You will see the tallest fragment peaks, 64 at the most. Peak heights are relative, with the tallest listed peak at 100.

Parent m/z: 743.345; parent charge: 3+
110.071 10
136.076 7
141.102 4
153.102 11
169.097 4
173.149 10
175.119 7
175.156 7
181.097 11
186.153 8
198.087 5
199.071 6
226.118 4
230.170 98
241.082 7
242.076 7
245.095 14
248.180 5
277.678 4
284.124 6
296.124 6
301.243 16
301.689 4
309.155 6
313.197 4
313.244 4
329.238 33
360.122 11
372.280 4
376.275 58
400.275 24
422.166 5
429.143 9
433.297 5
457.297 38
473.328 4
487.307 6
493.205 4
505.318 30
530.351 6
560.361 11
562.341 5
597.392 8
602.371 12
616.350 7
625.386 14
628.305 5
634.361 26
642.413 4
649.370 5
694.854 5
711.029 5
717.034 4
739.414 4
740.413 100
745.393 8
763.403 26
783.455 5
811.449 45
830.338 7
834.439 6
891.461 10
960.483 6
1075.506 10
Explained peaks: 376.275 -> y1; 505.318 -> y2; 634.361 -> y3; 763.403 -> y4; 834.439 -> y5; 891.461 -> y6; 329.238 -> b1; 400.275 -> b2; 457.297 -> b3; 625.386 -> b5; 740.413 -> b6; 811.449 -> b7; 487.307 -> y2-H2O; 616.350 -> y3-H2O; 745.393 -> y4-H2O; 960.483 -> y7-H3PO4; 1075.506 -> y8-H3PO4; 301.243 -> a1; 372.280 -> a2; 597.392 -> a5; 783.455 -> a7; 141.102 -> int. PA-CO; 169.097 -> int. PA; 226.118 -> int. AGP; 245.095 -> int. PM[+15.9949]; 284.124 -> int. PAD; 360.122 -> int. PM[+15.9949]D; 230.170 -> intact tag
Candidate sequences:
1. [+229.1629]-VAGPADAPM[+15.9949]DS[+79.9663]GAEEEK[+229.1629] - high, 99%
Mods: a TMT 6/10/11-plex tag on the N-terminus, oxidation on M9, phosphorylation on S11 and a TMT 6/10/11-plex tag on K17
Calculated mass: 2227.0121 Da
Bonds covered: 12 of 16
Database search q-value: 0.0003

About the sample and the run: Species sampled: Homo sapiens. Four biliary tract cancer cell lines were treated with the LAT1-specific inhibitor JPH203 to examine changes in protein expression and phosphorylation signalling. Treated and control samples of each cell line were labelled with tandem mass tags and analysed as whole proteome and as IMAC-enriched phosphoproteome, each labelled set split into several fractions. Sample conditions: strain: KKU-055; material: biliary tract cancer cells; extract: IMAC phosphopeptide enrichment. The proteins were cleaved with trypsin. The mass spectrometer was Q Exactive.